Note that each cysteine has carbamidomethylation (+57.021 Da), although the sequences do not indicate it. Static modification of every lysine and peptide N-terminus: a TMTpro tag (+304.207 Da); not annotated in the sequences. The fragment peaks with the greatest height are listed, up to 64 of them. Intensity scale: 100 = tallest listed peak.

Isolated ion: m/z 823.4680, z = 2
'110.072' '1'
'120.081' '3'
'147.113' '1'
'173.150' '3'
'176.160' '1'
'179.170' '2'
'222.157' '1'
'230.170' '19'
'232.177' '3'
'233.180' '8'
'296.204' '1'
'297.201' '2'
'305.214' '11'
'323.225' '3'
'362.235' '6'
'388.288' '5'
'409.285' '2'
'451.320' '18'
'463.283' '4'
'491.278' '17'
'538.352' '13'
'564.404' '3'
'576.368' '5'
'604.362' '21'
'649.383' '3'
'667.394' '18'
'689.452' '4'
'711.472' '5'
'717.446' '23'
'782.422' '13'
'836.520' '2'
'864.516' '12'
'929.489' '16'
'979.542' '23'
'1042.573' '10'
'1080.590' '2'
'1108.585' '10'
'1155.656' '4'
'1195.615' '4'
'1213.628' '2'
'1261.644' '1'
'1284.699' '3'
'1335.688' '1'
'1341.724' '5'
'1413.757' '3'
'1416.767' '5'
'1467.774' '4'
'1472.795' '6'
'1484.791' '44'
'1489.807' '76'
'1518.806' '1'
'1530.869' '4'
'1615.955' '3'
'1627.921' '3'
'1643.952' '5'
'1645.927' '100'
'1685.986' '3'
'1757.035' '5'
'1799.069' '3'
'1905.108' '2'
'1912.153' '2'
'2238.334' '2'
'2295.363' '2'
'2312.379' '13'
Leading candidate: GELLFDESK
P(correct): 0.99
Molecular formula: C62[13C]14H122N12[15N]4O23 | Theoretical neutral mass: 1644.9220 Da | Precursor error: -0.3 ppm | Backbone bonds with an ion: 8 of 8 | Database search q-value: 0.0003 | Protein match: GDP-L-fucose synthase (TSTA3, A0A9F2RDT7) | Precursor neutral mass: 1644.921 Da | Order taken from the database: none
Marked peaks: {"1645.927": "prec", "979.542": "b(6)", "717.446": "b(4)", "604.362": "b(3)", "667.394": "y(3)", "451.320": "y(1)", "491.278": "b(2)", "929.489": "y(5)", "538.352": "y(2)", "782.422": "y(4)", "864.516": "b(5)", "305.214": "cleaved tag", "1042.573": "y(6)", "1108.585": "b(7)", "362.235": "b(1)", "576.368": "a(3)", "1195.615": "b(8)", "1155.656": "y(7)", "689.452": "a(4)", "463.283": "a(2)", "120.081": "Imm-F", "649.383": "y(3)-18", "1284.699": "y(8)", "836.520": "a(5)", "1080.590": "a(7)"}

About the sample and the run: The biological material was derived from Python bivittatus. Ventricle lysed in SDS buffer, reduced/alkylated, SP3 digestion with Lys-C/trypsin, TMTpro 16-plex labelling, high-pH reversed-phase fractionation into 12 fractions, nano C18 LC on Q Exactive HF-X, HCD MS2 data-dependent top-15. Conditions of this sample: material: heart ventricle tissue; mixed: pooled feeding timepoints (TMT multiplex). Proteins were digested with trypsin. MS/MS acquired on Q Exactive HF-X. Peaks come from MaxQuant's processed lists, in which most multiply charged fragments are given as 1+.